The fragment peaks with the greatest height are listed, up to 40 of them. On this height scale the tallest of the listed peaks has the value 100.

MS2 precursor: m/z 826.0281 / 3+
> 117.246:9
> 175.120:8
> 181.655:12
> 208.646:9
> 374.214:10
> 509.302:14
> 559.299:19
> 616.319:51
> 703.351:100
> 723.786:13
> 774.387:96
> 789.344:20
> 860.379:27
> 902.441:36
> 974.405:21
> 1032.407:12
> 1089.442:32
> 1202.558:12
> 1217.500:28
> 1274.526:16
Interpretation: TEERGTDAGGDQGGDQQASGGQQAR (confident)
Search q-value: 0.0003
Protein's organism: Mycobacterium tuberculosis
Measured neutral mass: 2475.062 Da
Order not fixed by the main ion series: T1-D7, G14-D15, G21-Q22, Q23-A24
Labelled peaks: 175.120 y1, 374.214 y3, 559.299 y5, 616.319 y6, 703.351 y7, 723.786 b15++, 774.387 y8, 789.344 b7, 860.379 b8, 902.441 y9, 974.405 b10, 1089.442 b11, 1202.558 y12, 1217.500 b12, 1274.526 b13

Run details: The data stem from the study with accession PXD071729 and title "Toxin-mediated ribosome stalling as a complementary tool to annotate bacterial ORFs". Sampled organism(s): Mycobacterium tuberculosis H37Rv. The proteins were cleaved with trypsin. Data were collected on Orbitrap Eclipse.